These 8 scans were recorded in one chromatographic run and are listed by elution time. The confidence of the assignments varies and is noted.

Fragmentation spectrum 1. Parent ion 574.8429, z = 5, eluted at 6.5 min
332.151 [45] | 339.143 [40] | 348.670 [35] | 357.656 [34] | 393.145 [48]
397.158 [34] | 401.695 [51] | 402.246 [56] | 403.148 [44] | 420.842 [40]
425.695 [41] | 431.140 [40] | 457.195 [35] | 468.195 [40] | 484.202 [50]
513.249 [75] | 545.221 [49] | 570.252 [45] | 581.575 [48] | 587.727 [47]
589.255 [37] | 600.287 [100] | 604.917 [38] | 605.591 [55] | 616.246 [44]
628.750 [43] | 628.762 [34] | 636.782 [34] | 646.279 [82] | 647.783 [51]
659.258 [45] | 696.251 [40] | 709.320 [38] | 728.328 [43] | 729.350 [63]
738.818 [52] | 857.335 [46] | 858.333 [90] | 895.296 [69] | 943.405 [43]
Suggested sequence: SEQHGSSSGLSSSYGQHGSGSHQ(+0.98)SSGHGR (45%) or SEQHGSSSGLSSSYGQ(+0.98)HGSGSHQSSGHGR (5%)
The site of the modification is ambiguous.
Fragment assignments for the first candidate: y(5) (513.249); y(6) +S (600.287); y(13)++ (646.279); y(15)++ +GQ (738.818); b(9) (857.335); b(7)-NH3 (696.251); int HGSG (339.143)

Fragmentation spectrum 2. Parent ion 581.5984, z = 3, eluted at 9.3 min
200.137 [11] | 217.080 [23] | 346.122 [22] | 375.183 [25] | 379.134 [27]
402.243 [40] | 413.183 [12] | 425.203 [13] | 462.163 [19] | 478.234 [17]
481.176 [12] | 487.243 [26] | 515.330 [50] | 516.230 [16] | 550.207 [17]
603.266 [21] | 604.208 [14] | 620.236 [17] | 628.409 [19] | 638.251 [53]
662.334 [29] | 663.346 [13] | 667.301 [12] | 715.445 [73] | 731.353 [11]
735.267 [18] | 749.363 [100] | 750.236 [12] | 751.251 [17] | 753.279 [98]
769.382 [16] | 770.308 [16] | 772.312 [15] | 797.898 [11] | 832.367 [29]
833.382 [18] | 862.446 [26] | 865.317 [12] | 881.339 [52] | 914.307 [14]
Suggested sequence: SN(-17.03)GHTSADQLSEEKEK (35%)
Fragment assignments: y(5) (662.334); y(6) +S (749.363); y(6)++ (375.183); y(7) +L (862.446); b(4) (379.134); b(7) +TSA (638.251); b(8) +D (753.279); b(9) +Q (881.339); y(6)-H2O (731.353); y(8)-NH3++ (487.243); b(7)-H2O (620.236); b(8)-H2O (735.267); int SE (217.080); int SEE (346.122); int EEKE (516.230)

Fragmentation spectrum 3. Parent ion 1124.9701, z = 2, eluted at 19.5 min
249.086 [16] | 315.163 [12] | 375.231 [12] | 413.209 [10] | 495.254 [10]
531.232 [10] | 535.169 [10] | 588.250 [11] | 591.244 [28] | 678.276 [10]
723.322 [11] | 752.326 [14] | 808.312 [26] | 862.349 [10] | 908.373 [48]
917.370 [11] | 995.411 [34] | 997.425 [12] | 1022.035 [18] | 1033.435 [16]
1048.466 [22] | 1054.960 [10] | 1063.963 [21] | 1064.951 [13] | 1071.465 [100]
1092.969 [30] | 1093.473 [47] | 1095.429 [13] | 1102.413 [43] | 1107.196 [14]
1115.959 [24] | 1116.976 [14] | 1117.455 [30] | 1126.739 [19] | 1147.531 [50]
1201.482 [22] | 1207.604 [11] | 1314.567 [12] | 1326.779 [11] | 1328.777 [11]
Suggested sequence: M(+15.99)TVNESEQLVSC(+57.02)SM(+31.99)DDTVR (40%)
Fragment assignments: y(3) +TVR (375.231); y(9) (1102.413); y(10) +V (1201.482); y(11) +L (1314.567); b(5) (591.244); b(6) +S (678.276); b(9) +EQL (1048.466); b(10) +V (1147.531); b(8)-H2O (917.370); parent-CH4SO++ (1092.969); parent-H2O++ (1115.959); parent-CH4SO++ 13C (1093.473)

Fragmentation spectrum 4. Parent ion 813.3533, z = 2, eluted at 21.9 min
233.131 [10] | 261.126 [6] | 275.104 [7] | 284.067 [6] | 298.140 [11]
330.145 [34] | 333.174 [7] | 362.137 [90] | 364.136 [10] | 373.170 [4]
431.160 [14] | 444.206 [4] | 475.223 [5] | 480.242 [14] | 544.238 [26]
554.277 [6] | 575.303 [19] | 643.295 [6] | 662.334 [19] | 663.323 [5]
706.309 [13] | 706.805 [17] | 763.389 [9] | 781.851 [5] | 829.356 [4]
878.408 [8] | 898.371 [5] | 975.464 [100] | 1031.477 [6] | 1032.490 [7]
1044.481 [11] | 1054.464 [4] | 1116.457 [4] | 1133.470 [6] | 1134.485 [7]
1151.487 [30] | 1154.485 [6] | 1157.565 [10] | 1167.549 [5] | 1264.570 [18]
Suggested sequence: DVM(+15.99)IC(+57.02)P(+15.99)DTSLEDAK (90%)
Precursor error: -2.5 ppm
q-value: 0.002
Source protein: Parkinson disease protein 7 homolog (Park7, Q99LX0)
Fragment assignments: y(3) +DAK (333.174); y(5) +LE (575.303); y(6) +S (662.334); y(7) +T (763.389); y(8) +D (878.408); y(10) +C(+57.02)P(+15.99) (1151.487); y(11) +I (1264.570); y(12)++ +M(+15.99) (706.309); b(3) +DVM(+15.99) (362.137); b(4) +I (475.223); y(4)-H2O (444.206); y(10)-H2O (1133.470); b(3)-CH4SO (298.140); y(12)++ 13C (706.805)

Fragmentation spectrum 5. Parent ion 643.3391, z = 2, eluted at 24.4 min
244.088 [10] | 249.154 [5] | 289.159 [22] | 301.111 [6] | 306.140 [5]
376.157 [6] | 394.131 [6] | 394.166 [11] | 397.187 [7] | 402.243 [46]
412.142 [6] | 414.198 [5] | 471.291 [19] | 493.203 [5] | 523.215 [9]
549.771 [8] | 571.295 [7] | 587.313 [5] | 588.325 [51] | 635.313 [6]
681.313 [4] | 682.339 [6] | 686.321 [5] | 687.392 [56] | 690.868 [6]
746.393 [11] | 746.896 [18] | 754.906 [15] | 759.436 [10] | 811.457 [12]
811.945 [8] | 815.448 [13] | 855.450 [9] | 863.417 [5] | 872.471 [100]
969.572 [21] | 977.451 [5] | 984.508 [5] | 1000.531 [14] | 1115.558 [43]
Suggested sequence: GIN(+0.98)QGQVWIGGR (98%)
Precursor error: +4.8 ppm
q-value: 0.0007
Source protein: Bone marrow proteoglycan (Prg2, Q61878)
Fragment assignments: y(3) +GGR (289.159); y(4) +I (402.243); y(5) +W (588.325); y(6) +V (687.392); y(7) +Q (815.448); y(8) +G (872.471); y(9) +Q (1000.531); y(10) +N(+0.98) (1115.558); b(4) (414.198); y(5)-NH3 (571.295); y(8)-NH3 (855.450); y(10)-NH3++ (549.771); b(7)-NH3 (681.313); int N(+0.98)QG (301.111)

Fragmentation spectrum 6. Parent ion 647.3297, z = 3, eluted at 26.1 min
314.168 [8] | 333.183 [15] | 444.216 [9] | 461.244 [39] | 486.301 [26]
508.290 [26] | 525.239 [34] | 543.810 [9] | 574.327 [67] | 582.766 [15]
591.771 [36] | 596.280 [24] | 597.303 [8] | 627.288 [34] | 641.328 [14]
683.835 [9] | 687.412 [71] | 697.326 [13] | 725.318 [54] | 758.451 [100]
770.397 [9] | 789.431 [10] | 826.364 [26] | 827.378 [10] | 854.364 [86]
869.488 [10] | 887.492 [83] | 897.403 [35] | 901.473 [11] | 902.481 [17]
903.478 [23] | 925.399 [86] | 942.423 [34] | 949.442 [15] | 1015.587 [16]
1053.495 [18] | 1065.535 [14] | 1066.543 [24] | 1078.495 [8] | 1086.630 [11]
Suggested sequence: (-18.01)-ERQEAEEAKEALLQASR (50%)
Fragment assignments: y(3) +ASR (333.183); y(4) +Q (461.244); y(5) +L (574.327); y(6) +L (687.412); y(7) +A (758.451); y(8) +E (887.492); y(9) +K (1015.587); y(9)++ (508.290); y(10) +A (1086.630); y(10)++ (543.810); b(4) (525.239); b(5) +A (596.280); b(6) +E (725.318); b(7) +E (854.364); b(8) +A (925.399); b(9) +K (1053.495); b(10)++ +E (591.771); b(11)++ +A (627.288); b(12)++ +L (683.835); y(4)-NH3 (444.216); y(8)-H2O (869.488); b(10)-H2O++ (582.766); a(6) (697.326); a(7) (826.364); a(8) (897.403); parent-H2O+++ (641.328); int EAL (314.168)

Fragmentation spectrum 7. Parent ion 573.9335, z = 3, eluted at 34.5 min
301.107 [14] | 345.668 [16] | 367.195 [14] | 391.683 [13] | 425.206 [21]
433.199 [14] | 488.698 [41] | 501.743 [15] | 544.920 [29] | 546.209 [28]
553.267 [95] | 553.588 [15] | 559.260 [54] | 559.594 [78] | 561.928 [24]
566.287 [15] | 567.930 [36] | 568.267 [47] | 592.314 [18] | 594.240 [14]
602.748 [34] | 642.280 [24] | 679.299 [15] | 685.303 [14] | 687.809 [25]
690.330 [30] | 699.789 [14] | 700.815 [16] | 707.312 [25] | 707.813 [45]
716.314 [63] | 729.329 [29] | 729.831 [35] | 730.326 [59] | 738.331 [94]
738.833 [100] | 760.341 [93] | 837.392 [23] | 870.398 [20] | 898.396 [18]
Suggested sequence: SITTIIDTFHQYSR and a calcium ion in place of two protons (+37.947 Da), position not fixed by the fragments (90%)
Source protein: Protein S100-A9 (S100a9, P31725)
Fragment assignments: y(3) +YSR (425.206); y(4) +Q (553.267); y(5) +H (690.330); y(5)++ (345.668); y(6) +F (837.392); y(8)++ +D(+37.95)T (546.209); y(9)++ +I (602.748); y(12)++ +TTI (760.341); y(13)+++ +I (544.920); b(12)++ (729.831); y(9)-NH3++ (594.240); y(11)-H2O++ (700.815); parent-H2O+++ (567.930); parent-NH3+++ (568.267)

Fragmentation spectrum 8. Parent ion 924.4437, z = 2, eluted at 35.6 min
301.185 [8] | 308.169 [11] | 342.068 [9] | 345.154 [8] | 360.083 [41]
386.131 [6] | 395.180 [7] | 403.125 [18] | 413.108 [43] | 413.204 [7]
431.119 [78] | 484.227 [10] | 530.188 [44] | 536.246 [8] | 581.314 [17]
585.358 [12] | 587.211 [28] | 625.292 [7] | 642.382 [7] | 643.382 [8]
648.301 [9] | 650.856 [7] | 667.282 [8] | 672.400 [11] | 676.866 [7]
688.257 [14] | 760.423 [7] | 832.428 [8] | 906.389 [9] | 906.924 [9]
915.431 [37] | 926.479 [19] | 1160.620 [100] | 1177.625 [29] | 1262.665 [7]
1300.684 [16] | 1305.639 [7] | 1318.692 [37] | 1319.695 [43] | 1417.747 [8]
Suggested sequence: C(+39.99)DTAVGTPDYISPEVLK (40%)
Fragment assignments: y(5) (585.358); y(6) +S (672.400); y(10) (1160.620); y(12) +GT (1318.692); y(13) +V (1417.747); b(3) +C(+39.99)DT (360.083); b(4) +A (431.119); b(5) +V (530.188); b(6) +G (587.211); b(7) +T (688.257); y(12)-H2O (1300.684); b(4)-H2O (413.108); a(4) (403.125); parent-H2O++ (915.431); int SPEV (413.204); y(12) 13C (1319.695)

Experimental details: Sample source (organism): Mus musculus. The sample: material: spleen macrophages; health: beta-thalassemia; genotype: Hbbth3/+ (heterozygous beta1/beta2 globin deletion). Proteolysis: trypsin. Tandem mass spectra were obtained on timsTOF Pro 2.